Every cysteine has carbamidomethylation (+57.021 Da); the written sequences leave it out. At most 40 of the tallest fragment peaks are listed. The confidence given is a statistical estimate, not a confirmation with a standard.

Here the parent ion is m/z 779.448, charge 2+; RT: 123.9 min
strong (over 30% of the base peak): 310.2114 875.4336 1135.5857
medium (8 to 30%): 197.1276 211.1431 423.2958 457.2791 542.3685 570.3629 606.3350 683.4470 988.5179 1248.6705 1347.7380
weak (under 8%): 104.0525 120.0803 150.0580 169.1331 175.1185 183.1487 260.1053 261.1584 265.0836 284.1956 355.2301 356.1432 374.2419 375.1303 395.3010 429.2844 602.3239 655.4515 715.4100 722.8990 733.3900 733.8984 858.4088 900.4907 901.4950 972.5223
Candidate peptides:
1. IPVLFLPGDVFANR (almost certain)
Elemental formula: C75H116N18O18
Cleavages seen: 8 of 13
Measured neutral mass: 1556.881 Da
Residues whose order the peaks leave open: P7-D9, V10-N13
Ions assigned:
* 175.1185 = y1
* 606.3350 = y5
* 875.4336 = y8
* 988.5179 = y9
* 1135.5857 = y10
* 1248.6705 = y11
* 1347.7380 = y12
* 722.8990 = y13 2+
* 211.1431 = b2
* 310.2114 = b3
* 423.2958 = b4
* 570.3629 = b5
* 683.4470 = b6
* 858.4088 = y8-NH3
* 183.1487 = a2
* 395.3010 = a4
* 542.3685 = a5
* 655.4515 = a6
* 169.1331 = internal PV-CO
* 197.1276 = internal PV
* 261.1584 = internal LF
* 374.2419 = internal LFL
* 457.2791 = internal PVLF
* 120.0803 = F immonium
Likely co-fragmented peptide: VALAVLSTLPPGELANAIALQDR (3+, m/z 778.11): b3 284.1956, b4 355.2301, y5 602.3239, y6 715.4100, y8 900.4907

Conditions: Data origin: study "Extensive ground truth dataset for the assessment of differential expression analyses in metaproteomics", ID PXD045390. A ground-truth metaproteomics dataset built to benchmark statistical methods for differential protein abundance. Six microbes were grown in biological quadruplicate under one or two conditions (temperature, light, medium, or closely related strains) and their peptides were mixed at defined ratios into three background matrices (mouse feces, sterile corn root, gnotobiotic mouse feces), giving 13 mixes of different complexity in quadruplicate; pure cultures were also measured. Proteins were digested with trypsin. Acquired on Orbitrap Exploris 480 with HCD.